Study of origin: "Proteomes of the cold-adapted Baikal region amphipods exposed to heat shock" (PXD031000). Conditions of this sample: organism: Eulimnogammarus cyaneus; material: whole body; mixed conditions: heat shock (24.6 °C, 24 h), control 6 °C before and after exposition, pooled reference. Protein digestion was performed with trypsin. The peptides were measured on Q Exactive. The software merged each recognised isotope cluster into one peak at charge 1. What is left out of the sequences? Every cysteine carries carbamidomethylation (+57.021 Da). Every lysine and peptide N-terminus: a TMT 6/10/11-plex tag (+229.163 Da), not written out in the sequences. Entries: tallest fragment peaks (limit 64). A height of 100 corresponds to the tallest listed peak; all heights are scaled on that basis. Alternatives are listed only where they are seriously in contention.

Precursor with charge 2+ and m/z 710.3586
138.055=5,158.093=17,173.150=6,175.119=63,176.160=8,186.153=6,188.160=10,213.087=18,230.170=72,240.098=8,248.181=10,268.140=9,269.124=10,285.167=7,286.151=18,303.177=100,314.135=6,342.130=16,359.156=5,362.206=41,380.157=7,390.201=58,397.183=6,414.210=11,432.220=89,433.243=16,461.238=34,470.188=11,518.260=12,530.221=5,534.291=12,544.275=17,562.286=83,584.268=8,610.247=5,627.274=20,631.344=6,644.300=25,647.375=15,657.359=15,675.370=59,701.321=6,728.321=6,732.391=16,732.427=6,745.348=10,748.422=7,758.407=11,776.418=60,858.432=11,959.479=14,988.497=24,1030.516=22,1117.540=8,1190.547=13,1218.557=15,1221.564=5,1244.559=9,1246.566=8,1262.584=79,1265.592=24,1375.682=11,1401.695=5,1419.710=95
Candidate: CATITPDEQR [99%]
Formula: C55[13C]4H99N16[15N]O21S
Share of listed intensity explained: 78%
Bond coverage: 8 of 9
Ion assignments: {"y2": 303.177, "parent": 1419.710, "y3": 432.220, "b3": 562.286, "intact tag": 230.170, "y1": 175.119, "b5": 776.418, "b4": 675.370, "b1": 390.201, "a1": 362.206, "b2": 461.238, "y5": 644.300, "b7": 988.497, "y9": 1030.516, "y5-NH3": 627.274, "internal-PD": 213.087, "y2-NH3": 286.151, "b3-H2O": 544.275, "y1-NH3": 158.093, "a2": 433.243, "internal-PDE": 342.130, "b4-H2O": 657.359, "a4": 647.375, "y8": 959.479, "a3": 534.291, "y7": 858.432, "internal-PDEQ": 470.188, "y3-H2O": 414.210, "b5-H2O": 758.407, "y6": 745.348, "b8": 1117.540, "a5": 748.422, "y2-H2O": 285.167, "internal-TPD": 314.135, "y6-NH3": 728.321, "y4-NH3": 530.221}